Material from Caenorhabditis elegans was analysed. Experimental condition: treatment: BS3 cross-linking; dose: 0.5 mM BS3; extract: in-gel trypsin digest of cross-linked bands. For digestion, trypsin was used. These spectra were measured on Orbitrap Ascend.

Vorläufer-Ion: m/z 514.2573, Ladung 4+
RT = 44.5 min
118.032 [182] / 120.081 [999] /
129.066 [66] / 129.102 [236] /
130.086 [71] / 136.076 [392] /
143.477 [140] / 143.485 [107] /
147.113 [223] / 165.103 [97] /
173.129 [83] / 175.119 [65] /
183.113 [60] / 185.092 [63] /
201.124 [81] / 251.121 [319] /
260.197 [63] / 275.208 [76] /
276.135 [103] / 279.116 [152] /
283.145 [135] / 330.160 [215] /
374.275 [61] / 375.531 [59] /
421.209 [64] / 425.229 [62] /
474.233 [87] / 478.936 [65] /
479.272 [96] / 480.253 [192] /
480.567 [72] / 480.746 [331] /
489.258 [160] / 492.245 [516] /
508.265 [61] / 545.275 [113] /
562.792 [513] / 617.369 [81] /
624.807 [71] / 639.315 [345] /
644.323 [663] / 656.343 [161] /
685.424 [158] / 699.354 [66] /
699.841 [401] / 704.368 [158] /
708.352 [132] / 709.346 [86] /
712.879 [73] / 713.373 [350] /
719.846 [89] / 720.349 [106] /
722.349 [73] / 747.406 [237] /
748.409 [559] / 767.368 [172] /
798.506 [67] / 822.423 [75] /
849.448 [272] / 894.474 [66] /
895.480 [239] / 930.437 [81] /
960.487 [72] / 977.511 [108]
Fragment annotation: y_1 +K at 147.113, y_2 +K at 275.208, y_3 +V at 374.275, y_6 +C[+71.0371]EA at 748.409, y_7 +T at 849.448, y_7++ at 425.229, y_8 +Q at 977.511, y_8++ at 489.258, y_9++ +F at 562.792, y_9+++ at 375.531, y_10++ +Y at 644.323, y_11++ +Q at 708.352, y_13+++ +AF at 545.275, b_3 +KYE at 421.209, b_4 +A at 492.245, b_5 +F at 639.315, b_6 +Q at 767.368, b_7 +Y at 930.437, y_1-H2O at 129.102, y_1-NH3 at 130.086, y_8-NH3 at 960.487, y_8-H2O++ at 480.253, y_8-NH3++ at 480.746, y_11-H2O++ at 699.354, y_11-NH3++ at 699.841, b_4-H2O at 474.233, internal-FQ at 276.135, Imm-F at 120.081, Imm-Y at 136.076
Likeliest peptide: KYEAFQYFQTC[+71.0371]EAVKK
Confidence: fair, 70%
Measured neutral mass: 2053.000 Da